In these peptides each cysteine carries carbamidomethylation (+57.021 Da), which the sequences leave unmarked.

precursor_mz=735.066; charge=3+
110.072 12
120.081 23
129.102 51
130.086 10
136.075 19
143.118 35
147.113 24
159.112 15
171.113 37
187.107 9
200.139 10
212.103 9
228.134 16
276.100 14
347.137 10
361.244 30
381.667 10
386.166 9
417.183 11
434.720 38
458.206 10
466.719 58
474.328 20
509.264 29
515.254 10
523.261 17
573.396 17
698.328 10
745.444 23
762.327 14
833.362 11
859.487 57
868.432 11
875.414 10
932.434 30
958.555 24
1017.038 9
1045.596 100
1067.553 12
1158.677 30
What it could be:
  VAGM(+15.99)AKPNM(+15.99)IISVNGDVITIK (99%)
Modifications: oxidation on M4 and oxidation on M9; Molecular formula: C95H167N25O30S2; Calculated mass: 2202.1752 Da; Explained intensity: 77%; Cleavages seen: 12 of 20; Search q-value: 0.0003; Source protein: Fatty acid-binding protein, adipocyte (FABP4, P15090); Location: 33-53; Species: Homo sapiens; Neutral mass: 2202.176 Da
Identified fragments:
129.10: y1-H2O
130.09: y1-NH3
143.12: a2
147.11: y1
159.11: int. SV-CO
171.11: b2
187.11: int. SV
200.14: a3
212.10: int. PN
228.13: b3
276.10: int. AGM(+15.99)
347.14: int. AGM(+15.99)A
361.24: y3
386.17: int. VNGD
458.21: b9-NH3++
466.72: b9++
474.33: y4
523.26: b10++
573.40: y5
745.44: y7
859.49: y8
868.43: b9-CH4SO
932.43: b9
958.56: y9
1017.04: y19++
1045.60: y10
1158.68: y11

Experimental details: The sample was taken from Homo sapiens. Experimental condition: material: right atrium biopsy; clinical group: mitral valve regurgitation; fraction: 1. Proteolytic enzyme: trypsin. Instrument used: Q Exactive. Fragmentation used: HCD.